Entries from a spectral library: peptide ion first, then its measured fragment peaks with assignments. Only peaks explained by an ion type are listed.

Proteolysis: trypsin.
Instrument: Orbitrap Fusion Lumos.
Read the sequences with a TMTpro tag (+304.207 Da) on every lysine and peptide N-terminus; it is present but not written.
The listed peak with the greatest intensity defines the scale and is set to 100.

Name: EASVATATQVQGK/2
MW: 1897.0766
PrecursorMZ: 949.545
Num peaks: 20
305.213 25 whole tag
434.256 83 b(1)
451.318 26 y(1)
505.291 50 b(2)
508.340 100 y(2)
592.324 73 b(3)
636.396 68 y(3)
691.391 45 b(4)
735.464 23 y(4)
762.429 84 b(5)
916.505 28 b(7)-18
934.517 29 b(7)
940.535 52 prec-18^2
964.569 57 y(6)
1135.629 20 a(9)
1136.655 35 y(8)
1163.623 55 b(9)
1207.691 65 y(9)
1262.694 47 b(10)
1464.816 35 y(12)
Reliability: almost certain

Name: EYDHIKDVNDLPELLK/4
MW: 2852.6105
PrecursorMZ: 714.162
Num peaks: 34
110.071 6 H immonium
199.107 11 PE-28 internal
227.102 24 PE internal
282.706 2 y(2)^2
305.213 9 whole tag
329.145 2 DVN internal
340.186 20 LPE internal
343.160 2 NDL internal
425.206 41 b(4)^2
434.257 10 b(1)
451.320 73 y(1)
452.291 12 y(5)^2
465.602 15 b(6)^3
503.944 35 b(7)^3
536.966 10 b(8)^3
537.302 12 b(8)^3 isotope
564.403 57 y(2)
574.981 18 b(9)^3
597.320 6 b(2)
613.323 100 b(10)^3
651.018 19 b(11)^3
677.487 32 y(3)
712.347 32 b(3)
726.376 7 b(13)^3
755.412 13 b(7)^2
788.521 4 y(4)-18
804.951 6 b(8)^2
806.531 15 y(4)
849.405 10 b(4)
903.582 45 y(5)
919.481 41 b(10)^2
976.022 11 b(11)^2
1089.076 3 b(13)^2
2177.153 1 b(13)
Reliability: almost certain